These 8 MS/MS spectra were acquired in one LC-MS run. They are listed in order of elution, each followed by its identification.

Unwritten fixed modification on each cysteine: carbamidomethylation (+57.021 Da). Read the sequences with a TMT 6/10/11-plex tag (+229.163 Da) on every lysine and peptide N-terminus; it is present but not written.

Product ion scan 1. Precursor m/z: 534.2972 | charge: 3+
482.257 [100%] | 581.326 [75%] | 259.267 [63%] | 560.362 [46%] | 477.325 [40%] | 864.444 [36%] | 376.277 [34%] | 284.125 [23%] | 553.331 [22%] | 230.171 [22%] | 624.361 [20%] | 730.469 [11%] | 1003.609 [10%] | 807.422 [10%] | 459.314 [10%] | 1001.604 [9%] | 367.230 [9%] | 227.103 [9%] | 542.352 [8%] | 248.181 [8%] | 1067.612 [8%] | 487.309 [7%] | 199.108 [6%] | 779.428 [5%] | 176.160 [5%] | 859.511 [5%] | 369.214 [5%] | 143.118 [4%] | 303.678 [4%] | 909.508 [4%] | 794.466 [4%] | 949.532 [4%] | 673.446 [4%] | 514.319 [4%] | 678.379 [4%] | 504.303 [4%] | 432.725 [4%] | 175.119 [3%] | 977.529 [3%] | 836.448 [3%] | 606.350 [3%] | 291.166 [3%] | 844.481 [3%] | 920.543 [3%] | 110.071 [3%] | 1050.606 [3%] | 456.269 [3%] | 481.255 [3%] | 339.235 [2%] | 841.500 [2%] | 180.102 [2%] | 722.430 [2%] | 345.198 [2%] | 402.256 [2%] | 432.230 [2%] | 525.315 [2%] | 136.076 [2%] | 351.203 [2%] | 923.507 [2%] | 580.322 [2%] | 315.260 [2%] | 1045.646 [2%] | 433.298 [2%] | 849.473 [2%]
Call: HDVPEGIM[Oxidation]TK [99%]
Precursor mass error: +0.1 ppm
Matched intensity: 74%
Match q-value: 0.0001
Organism: Bacillus subtilis
Ion assignments: [(376.277, "y1"), (477.325, "y2"), (624.361, "y3"), (794.466, "y5"), (923.507, "y6"), (367.230, "b1"), (482.257, "b2"), (581.326, "b3"), (291.166, "b3++"), (678.379, "b4"), (807.422, "b5"), (864.444, "b6"), (432.725, "b6++"), (977.529, "b7"), (459.314, "y2-H2O"), (560.362, "y3-CH4SO"), (606.350, "y3-H2O"), (303.678, "y3-H2O++"), (673.446, "y4-CH4SO"), (730.469, "y5-CH4SO"), (859.511, "y6-CH4SO"), (339.235, "a1"), (553.331, "a3"), (779.428, "a5"), (836.448, "a6"), (949.532, "a7"), (199.108, "PE-CO internal"), (227.103, "PE internal"), (284.125, "PEG internal"), (110.071, "immonium H"), (230.171, "intact tag")]

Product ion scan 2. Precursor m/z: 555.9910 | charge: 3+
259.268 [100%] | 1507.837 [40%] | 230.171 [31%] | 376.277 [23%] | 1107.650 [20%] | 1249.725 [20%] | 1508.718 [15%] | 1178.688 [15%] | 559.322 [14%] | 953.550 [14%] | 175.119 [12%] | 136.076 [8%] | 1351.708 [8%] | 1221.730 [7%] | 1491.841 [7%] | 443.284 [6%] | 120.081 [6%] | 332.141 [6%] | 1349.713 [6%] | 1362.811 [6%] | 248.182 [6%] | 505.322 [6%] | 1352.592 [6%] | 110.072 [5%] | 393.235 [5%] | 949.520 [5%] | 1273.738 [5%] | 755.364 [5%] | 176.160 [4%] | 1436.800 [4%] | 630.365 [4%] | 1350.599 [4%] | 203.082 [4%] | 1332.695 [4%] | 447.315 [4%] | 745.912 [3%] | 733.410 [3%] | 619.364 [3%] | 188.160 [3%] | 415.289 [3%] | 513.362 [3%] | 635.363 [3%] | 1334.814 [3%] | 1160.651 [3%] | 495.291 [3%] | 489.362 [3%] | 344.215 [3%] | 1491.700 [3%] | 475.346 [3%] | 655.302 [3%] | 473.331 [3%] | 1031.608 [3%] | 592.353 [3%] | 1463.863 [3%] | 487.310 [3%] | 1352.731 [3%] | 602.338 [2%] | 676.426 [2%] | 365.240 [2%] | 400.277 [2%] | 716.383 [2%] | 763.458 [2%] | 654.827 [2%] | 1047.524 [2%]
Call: YIEKDAALER [99%]
Precursor mass error: +0.5 ppm
Matched intensity: 33%
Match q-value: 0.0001
Organism: Bacillus subtilis
Ion assignments: [(175.119, "y1"), (559.322, "y5"), (1031.608, "y7"), (1160.651, "y8"), (1273.738, "y9"), (393.235, "b1"), (635.363, "b3"), (1107.650, "b5"), (1178.688, "b6"), (1249.725, "b7"), (1362.811, "b8"), (1491.841, "b9"), (365.240, "a1"), (1221.730, "a7"), (1334.814, "a8"), (1463.863, "a9"), (602.338, "EKD internal"), (136.076, "immonium Y"), (230.171, "intact tag")]

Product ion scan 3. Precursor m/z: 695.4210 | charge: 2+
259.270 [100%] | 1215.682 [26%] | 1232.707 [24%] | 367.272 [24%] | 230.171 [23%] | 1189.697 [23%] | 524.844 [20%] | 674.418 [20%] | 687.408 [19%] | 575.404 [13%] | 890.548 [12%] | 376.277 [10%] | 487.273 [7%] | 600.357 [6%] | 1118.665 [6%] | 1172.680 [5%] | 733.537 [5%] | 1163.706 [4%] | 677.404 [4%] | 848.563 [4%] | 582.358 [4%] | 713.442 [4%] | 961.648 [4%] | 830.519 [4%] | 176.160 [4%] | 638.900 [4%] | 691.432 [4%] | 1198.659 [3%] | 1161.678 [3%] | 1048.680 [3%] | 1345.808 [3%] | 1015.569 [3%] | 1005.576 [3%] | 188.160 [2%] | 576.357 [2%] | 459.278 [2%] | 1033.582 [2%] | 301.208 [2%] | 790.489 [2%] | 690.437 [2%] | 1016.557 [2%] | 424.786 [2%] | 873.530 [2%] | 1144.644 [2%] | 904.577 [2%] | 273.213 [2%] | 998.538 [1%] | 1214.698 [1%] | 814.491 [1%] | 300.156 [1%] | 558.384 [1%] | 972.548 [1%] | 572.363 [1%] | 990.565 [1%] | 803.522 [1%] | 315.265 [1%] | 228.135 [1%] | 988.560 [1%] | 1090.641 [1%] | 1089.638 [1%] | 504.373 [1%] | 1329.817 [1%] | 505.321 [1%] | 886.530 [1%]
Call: AGELITAEK [90%]
Precursor mass error: -0.5 ppm
Matched intensity: 16%
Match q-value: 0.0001
Organism: Bacillus subtilis
Ion assignments: [(376.277, "y1"), (505.321, "y2"), (576.357, "y3"), (677.404, "y4"), (790.489, "y5"), (1089.638, "y8"), (301.208, "b1"), (487.273, "b3"), (600.357, "b4"), (713.442, "b5"), (814.491, "b6"), (273.213, "a1"), (459.278, "a3"), (572.363, "a4"), (230.171, "intact tag"), (1090.641, "y8 iso1")]

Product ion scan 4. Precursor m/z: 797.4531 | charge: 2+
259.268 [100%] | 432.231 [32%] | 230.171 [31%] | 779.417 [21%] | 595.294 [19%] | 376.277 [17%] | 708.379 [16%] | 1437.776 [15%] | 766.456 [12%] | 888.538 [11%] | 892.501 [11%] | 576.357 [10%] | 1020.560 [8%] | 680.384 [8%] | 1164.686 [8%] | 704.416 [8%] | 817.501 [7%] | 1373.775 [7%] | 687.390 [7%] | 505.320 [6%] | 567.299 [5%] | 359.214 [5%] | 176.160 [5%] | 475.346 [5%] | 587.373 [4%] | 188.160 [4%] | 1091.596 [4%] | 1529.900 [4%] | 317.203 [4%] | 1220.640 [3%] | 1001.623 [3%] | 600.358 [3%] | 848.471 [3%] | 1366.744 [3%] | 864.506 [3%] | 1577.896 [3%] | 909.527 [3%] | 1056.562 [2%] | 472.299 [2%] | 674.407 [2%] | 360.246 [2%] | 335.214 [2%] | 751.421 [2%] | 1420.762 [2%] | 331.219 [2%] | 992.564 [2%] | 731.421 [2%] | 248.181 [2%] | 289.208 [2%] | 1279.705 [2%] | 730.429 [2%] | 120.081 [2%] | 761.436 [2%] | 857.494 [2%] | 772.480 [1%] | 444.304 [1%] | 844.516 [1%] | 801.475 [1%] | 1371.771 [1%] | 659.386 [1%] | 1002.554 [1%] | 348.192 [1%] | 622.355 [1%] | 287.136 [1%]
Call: ELQSLGM[Oxidation]DVK [90%]
Precursor mass error: +4.2 ppm
Matched intensity: 17%
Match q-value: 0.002
Organism: Bacillus subtilis
Ion assignments: [(376.277, "y1"), (475.346, "y2"), (359.214, "b1"), (472.299, "b2"), (600.358, "b3"), (687.390, "b4"), (857.494, "b6"), (730.429, "y5-CH4SO"), (331.219, "a1"), (444.304, "a2"), (230.171, "intact tag")]

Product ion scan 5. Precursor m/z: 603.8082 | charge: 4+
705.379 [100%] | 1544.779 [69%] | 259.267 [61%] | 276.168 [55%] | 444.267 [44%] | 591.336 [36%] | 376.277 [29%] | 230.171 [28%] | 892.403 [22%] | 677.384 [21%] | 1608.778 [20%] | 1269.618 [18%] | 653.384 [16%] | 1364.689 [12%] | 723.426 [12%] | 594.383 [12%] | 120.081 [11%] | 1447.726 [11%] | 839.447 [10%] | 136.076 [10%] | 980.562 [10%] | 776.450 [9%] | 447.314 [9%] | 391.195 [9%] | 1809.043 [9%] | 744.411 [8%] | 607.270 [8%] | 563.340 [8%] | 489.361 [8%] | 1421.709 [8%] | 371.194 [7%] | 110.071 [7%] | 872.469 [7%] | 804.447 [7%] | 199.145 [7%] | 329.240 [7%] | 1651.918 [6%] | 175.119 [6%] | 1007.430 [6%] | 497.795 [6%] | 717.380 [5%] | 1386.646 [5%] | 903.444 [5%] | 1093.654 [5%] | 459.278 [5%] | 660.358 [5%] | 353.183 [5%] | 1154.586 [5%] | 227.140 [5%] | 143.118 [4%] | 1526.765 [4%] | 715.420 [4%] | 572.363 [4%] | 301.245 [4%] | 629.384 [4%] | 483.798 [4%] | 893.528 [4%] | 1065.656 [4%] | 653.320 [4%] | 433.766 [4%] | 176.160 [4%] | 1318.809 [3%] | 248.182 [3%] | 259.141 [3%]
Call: VDFNVPM[Oxidation]KDGEVTDDTR [99%]
Precursor mass error: -0.3 ppm
Matched intensity: 60%
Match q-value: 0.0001
Organism: Bacillus subtilis
Ion assignments: [(175.119, "y1"), (276.168, "y2"), (391.195, "y3"), (607.270, "y5"), (892.403, "y8"), (1007.430, "y9"), (1364.689, "y10"), (1608.778, "y12"), (329.240, "b1"), (444.267, "b2"), (591.336, "b3"), (705.379, "b4"), (804.447, "b5"), (259.141, "y2-NH3"), (1447.726, "y11-CH4SO"), (1544.779, "y12-CH4SO"), (301.245, "a1"), (563.340, "a3"), (677.384, "a4"), (776.450, "a5"), (717.380, "PM[Oxidation]KD internal"), (903.444, "PM[Oxidation]KDGE internal"), (120.081, "immonium F"), (230.171, "intact tag")]

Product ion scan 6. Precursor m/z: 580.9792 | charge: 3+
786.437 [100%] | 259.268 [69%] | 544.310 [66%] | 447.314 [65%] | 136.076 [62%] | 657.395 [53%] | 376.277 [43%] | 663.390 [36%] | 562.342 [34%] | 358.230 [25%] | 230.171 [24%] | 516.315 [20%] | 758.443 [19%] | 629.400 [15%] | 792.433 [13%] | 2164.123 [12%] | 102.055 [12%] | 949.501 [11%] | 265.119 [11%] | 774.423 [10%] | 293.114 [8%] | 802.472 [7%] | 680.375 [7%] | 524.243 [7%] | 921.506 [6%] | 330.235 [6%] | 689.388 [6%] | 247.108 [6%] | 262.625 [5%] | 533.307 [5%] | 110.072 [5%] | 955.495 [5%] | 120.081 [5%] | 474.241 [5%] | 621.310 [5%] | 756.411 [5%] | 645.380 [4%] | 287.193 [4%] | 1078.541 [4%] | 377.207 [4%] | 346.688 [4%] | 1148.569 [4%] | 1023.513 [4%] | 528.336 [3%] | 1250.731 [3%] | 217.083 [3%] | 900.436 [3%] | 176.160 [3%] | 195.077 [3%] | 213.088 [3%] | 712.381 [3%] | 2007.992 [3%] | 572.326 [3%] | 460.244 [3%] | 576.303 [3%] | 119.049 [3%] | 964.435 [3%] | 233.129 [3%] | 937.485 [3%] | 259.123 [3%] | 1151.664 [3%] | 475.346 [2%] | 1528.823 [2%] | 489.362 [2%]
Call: GAWLEYETDAK [99%]
Precursor mass error: +1.2 ppm
Matched intensity: 75%
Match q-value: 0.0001
Organism: Bacillus subtilis
Ion assignments: [(376.277, "y1"), (447.314, "y2"), (562.342, "y3"), (663.390, "y4"), (792.433, "y5"), (955.495, "y6"), (287.193, "b1"), (358.230, "b2"), (544.310, "b3"), (657.395, "b4"), (786.437, "b5"), (949.501, "b6"), (1078.541, "b7"), (645.380, "y4-H2O"), (774.423, "y5-H2O"), (937.485, "y6-H2O"), (330.235, "a2"), (516.315, "a3"), (629.400, "a4"), (758.443, "a5"), (921.506, "a6"), (217.083, "TD internal"), (265.119, "EY-CO internal"), (293.114, "EY internal"), (102.055, "immonium E"), (136.076, "immonium Y"), (230.171, "intact tag")]

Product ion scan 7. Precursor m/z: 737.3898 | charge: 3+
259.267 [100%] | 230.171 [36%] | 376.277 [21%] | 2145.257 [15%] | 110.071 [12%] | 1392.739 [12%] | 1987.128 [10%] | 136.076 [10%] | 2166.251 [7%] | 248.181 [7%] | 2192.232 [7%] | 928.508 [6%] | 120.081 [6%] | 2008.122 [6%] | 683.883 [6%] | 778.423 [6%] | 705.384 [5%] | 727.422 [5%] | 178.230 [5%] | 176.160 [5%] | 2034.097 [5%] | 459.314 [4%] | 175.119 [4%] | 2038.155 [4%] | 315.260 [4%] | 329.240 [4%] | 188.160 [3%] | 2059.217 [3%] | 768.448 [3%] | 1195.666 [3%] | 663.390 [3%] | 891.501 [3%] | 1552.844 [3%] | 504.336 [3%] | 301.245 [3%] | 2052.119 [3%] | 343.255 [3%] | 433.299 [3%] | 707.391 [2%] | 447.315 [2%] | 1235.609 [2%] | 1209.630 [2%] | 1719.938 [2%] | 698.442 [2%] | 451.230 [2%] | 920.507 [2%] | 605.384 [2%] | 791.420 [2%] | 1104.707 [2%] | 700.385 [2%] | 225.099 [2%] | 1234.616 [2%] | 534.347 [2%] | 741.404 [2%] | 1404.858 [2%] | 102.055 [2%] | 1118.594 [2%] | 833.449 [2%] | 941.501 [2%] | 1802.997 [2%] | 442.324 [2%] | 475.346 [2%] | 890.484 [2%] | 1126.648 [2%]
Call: VSIM[Oxidation]DYLDHIDESAK [90%]
Precursor mass error: +6.0 ppm
Matched intensity: 29%
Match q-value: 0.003
Organism: Bacillus subtilis
Ion assignments: [(376.277, "y1"), (447.315, "y2"), (534.347, "y3"), (663.390, "y4"), (778.423, "y5"), (891.501, "y6"), (329.240, "b1"), (791.420, "b5"), (727.422, "b5-CH4SO"), (890.484, "b6-CH4SO"), (1118.594, "b8-CH4SO"), (301.245, "a1"), (102.055, "immonium E"), (110.071, "immonium H"), (136.076, "immonium Y"), (230.171, "intact tag")]

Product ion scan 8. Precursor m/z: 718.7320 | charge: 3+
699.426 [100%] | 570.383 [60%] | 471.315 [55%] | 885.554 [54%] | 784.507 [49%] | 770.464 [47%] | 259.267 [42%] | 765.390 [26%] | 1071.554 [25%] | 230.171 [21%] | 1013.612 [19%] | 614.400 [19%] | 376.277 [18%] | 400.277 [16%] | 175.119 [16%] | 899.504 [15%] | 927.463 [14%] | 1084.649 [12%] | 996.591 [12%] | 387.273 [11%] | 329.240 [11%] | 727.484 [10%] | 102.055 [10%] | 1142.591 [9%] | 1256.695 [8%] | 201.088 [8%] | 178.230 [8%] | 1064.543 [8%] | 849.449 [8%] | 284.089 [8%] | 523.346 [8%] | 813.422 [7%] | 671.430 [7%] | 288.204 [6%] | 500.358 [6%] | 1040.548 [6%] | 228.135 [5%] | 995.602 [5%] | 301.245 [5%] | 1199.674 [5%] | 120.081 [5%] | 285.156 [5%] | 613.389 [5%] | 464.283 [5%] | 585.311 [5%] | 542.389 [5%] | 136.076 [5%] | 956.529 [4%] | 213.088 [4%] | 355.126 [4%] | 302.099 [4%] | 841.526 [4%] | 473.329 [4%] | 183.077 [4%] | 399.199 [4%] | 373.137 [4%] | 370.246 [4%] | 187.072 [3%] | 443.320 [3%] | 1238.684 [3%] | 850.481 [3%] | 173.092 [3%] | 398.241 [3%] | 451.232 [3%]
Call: EPELDNLLLDSYFK [90%]
Precursor mass error: +3.7 ppm
Matched intensity: 11%
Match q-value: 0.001
Organism: Bacillus subtilis
Ion assignments: [(376.277, "y1"), (523.346, "y2"), (585.311, "b3"), (813.422, "b5"), (927.463, "b6"), (1040.548, "b7"), (102.055, "immonium E"), (120.081, "immonium F"), (136.076, "immonium Y"), (230.171, "intact tag")]
Looks chimeric with: VAAVEAEGDAQTGINIVLR (3+), giving y1 175.119, y2 288.204, y3 387.273, b2 400.277, b3 471.315, y4 500.358, b4 570.383, y5 614.400, b5 699.426, y6 727.484, b6 770.464, y7 784.507, y8 885.554, b7 899.504, b8 956.529, y9 1013.612, b9 1071.554, y10 1084.649, b10 1142.591, y11 1199.674, y12 1256.695

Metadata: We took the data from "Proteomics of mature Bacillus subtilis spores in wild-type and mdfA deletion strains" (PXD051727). The analysed material came from Bacillus subtilis PY79. Sample conditions: strain: PY79; material: mature spores; extract: high pH reversed-phase peptide fraction; fraction: 3. The protease here was trypsin. The peptides were measured on Orbitrap Fusion.